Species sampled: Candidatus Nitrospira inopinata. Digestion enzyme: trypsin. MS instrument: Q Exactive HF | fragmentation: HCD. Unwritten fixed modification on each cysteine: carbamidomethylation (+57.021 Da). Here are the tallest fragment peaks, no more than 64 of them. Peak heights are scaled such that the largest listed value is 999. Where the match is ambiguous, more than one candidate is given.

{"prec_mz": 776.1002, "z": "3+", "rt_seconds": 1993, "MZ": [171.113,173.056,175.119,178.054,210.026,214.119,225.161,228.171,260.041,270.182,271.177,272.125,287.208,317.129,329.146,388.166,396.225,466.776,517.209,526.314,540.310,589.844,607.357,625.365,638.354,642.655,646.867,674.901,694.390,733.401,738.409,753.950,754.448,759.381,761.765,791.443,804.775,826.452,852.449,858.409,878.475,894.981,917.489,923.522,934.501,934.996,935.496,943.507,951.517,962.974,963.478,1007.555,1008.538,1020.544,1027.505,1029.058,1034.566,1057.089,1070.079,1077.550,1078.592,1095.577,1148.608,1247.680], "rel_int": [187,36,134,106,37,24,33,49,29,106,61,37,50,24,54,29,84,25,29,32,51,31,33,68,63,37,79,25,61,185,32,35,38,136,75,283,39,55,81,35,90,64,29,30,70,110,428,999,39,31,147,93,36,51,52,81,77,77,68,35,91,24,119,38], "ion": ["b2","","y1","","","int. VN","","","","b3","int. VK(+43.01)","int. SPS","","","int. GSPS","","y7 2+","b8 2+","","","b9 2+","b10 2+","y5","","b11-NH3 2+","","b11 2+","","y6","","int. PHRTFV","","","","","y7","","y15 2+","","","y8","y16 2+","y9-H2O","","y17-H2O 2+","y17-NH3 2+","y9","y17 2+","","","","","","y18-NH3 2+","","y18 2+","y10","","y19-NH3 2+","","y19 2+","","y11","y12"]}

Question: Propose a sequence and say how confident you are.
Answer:
1) AVVK(+43.01)PHRTFVNVGSPSSVFVR | 0.90